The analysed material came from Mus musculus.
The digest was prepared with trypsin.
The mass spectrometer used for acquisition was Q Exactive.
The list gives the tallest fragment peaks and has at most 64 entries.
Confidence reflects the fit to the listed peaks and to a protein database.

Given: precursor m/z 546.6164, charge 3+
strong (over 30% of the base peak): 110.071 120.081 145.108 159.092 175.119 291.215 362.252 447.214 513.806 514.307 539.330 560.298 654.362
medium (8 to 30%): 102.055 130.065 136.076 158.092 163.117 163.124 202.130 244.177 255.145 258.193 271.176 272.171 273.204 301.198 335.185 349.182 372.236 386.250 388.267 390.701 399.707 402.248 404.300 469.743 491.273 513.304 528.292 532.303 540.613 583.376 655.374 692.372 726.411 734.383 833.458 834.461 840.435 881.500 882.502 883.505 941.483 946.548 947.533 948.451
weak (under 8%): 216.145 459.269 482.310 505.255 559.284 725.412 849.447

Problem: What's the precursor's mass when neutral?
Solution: That works out to 1636.827 Da: (m/z − 1.00728) × 3.

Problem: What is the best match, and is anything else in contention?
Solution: [+144.1021]-MGNLHTWDGPLPR [99%]

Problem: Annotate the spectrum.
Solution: 110.071 -> immonium H; 145.108 -> tag ion; 158.092 -> y1-NH3; 159.092 -> immonium W; 175.119 -> y1; 255.145 -> y2-NH3; 272.171 -> y2; 349.182 -> b5++; 390.701 -> b6-H2O++; 399.707 -> b6++; 447.214 -> b3; 482.310 -> y4; 532.303 -> a4; 539.330 -> y5; 540.613 -> parent-H2O+++; 560.298 -> b4; 654.362 -> y6; 840.435 -> y7; 941.483 -> y8

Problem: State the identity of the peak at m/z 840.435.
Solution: m/z 840.435, ion y7, the last 7 residues (WDGPLPR), charge 1+.

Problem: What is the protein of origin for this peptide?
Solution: Alpha-N-acetylglucosaminidase (Naglu, O88325), residues 202 to 214.

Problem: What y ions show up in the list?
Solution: y1, y2, y4, y5, y6, y7 and y8.

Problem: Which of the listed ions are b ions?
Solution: b3, b4, b5 and b6.